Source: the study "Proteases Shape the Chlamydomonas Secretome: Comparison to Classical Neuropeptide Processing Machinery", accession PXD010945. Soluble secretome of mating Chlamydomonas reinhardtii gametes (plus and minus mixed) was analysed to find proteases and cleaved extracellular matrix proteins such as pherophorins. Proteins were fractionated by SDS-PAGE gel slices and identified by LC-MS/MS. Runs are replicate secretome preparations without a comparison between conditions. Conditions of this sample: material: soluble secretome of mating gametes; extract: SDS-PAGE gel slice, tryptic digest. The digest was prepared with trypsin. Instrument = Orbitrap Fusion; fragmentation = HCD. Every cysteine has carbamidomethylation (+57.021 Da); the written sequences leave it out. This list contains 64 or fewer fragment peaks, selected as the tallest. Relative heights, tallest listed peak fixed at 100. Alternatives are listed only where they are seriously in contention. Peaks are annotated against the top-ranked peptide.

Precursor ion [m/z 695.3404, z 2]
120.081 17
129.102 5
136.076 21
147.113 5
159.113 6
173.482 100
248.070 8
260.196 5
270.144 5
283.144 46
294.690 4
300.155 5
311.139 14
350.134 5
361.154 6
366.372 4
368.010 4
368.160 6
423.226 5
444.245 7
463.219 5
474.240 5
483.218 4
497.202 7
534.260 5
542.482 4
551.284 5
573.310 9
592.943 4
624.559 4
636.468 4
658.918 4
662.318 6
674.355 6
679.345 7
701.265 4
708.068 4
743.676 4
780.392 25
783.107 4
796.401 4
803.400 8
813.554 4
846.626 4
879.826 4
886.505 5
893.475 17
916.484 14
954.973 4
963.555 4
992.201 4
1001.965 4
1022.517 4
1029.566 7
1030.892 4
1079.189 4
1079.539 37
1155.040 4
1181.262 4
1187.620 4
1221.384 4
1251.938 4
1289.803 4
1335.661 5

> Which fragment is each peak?
147.113 [y1 +K] | 260.196 [y2 +L] | 423.226 [y3 +M(+31.99)] | 551.284 [y4 +Q] | 679.345 [y5 +Q] | 780.392 [y6 +T] | 893.475 [y7 +I] | 1022.517 [y8 +E] | 1079.539 [y9 +G] | 311.139 [b2 +FY] | 368.160 [b3 +G] | 497.202 [b4 +E] | 129.102 [y1-H2O] | 534.260 [y4-NH3] | 662.318 [y5-NH3] | 283.144 [a2] | 300.155 [internal GEI] | 350.134 [internal YGE] | 463.219 [internal YGEI] | 120.081 [immonium F] | 136.076 [immonium Y]

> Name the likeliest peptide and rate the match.
1. FYGEITQQM(+31.99)LK (good)

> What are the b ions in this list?
b2, b3 and b4.

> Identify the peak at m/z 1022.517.
m/z 1022.517: y8, the last 8 residues (EITQQMLK), charge 1+.

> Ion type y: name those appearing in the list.
y1, y2, y3, y4, y5, y6, y7, y8 and y9.